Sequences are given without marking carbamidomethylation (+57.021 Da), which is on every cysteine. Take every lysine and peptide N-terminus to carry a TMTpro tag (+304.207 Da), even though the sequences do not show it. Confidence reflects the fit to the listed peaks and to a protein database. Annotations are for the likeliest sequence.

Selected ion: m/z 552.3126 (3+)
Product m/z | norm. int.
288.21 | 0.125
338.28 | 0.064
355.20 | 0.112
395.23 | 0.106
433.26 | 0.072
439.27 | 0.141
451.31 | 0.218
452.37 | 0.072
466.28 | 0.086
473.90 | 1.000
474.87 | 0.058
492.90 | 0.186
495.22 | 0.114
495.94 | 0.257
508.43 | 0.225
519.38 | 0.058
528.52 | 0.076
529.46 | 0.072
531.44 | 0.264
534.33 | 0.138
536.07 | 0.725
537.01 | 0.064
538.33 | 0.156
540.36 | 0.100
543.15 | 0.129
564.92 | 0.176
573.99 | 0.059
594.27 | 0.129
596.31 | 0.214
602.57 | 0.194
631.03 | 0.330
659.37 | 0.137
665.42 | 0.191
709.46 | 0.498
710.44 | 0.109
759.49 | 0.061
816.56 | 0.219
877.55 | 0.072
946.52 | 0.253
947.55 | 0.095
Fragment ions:
338.28  y2
395.23  y3
466.28  y4
473.90  y9++
495.94  b6++
531.44  b7++
594.27  y5
596.31  b2
631.03  b9++
659.37  b10++
665.42  y6
709.46  b3
710.44  b3 13C
877.55  b5
946.52  y9
947.55  y9 13C
Rank 1: YQIPALAQAGYR
ID confidence: 99%
Not ruled out: none close
Mods: only the fixed ones
Molecular formula: C70[13C]7H120N18[15N]2O20
Mass error: -0.2 ppm
Cleavages seen: 8 of 11
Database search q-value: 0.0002
Protein match: Bifunctional epoxide hydrolase 2 (EPHX2, P34913)
Organism: Homo sapiens
Measured neutral mass: 1653.916 Da
Residues the ladder does not order: Y1-Q2, P4-A5, Y11-R12

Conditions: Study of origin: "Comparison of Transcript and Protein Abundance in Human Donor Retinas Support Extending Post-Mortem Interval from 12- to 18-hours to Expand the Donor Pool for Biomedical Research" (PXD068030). The sample was obtained from Homo sapiens. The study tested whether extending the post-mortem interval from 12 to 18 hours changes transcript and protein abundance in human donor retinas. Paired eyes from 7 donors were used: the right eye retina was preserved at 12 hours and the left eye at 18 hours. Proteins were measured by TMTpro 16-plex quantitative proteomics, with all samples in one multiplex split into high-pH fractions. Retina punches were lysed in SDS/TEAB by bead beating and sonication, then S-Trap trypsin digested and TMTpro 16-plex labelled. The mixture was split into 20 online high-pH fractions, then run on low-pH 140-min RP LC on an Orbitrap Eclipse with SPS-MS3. The sample: material: retina (macular punch inferior to fovea); mixed in multiplex: post-mortem interval 12 h and 18 h, 7 donors; fraction: high pH fraction 29% acetonitrile. Digestion of the proteins employed trypsin. The measurements used Orbitrap Eclipse as the mass spectrometer and CID for fragmentation. Fragment tolerance: 0.5 m/z.